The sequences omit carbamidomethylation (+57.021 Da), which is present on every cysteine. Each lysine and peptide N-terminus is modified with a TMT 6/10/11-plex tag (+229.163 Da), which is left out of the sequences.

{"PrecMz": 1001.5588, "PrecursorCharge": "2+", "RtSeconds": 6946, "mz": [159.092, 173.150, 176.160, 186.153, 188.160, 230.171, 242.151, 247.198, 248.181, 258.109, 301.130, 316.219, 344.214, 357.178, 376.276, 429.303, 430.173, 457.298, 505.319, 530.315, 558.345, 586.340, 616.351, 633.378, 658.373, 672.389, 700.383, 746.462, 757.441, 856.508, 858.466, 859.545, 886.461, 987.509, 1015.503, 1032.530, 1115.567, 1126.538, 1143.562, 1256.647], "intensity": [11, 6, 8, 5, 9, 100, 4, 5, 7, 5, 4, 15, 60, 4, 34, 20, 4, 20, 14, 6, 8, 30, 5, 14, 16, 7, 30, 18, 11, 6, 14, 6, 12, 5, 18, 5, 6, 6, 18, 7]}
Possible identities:
- NLENWEQILQEK - firm
Calculated mass: 2001.0937 Da
Source protein: DmX-like protein 2 (Dmxl2, Q8BPN8)
Residues: 2545-2556
Stretches of unproven order: none
Peak assignments:
- 230.171: cleaved tag
- 344.214: b1
- 376.276: y1
- 586.340: b3
- 700.383: b4
- 457.298: b2
- 429.303: a2
- 746.462: y4
- 1143.562: b7
- 1015.503: b6
- 316.219: a1
- 505.319: y2
- 633.378: y3
- 858.466: a5
- 886.461: b5
- 159.092: W immonium
- 558.345: a3
- 672.389: a4
- 1256.647: b8
- 859.545: y5
- 1126.538: b7-NH3
- 1115.567: a7
- 616.351: y3-NH3
- 987.509: a6
- 258.109: internal-EQ
- 430.173: internal-ENW
- 242.151: internal-QI
- 357.178: internal-LEN
- 301.130: internal-NW

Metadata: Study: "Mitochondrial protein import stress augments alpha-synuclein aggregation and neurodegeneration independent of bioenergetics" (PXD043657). This one is from Mus musculus. Digestion enzyme: trypsin. Instrument = Orbitrap Fusion Lumos.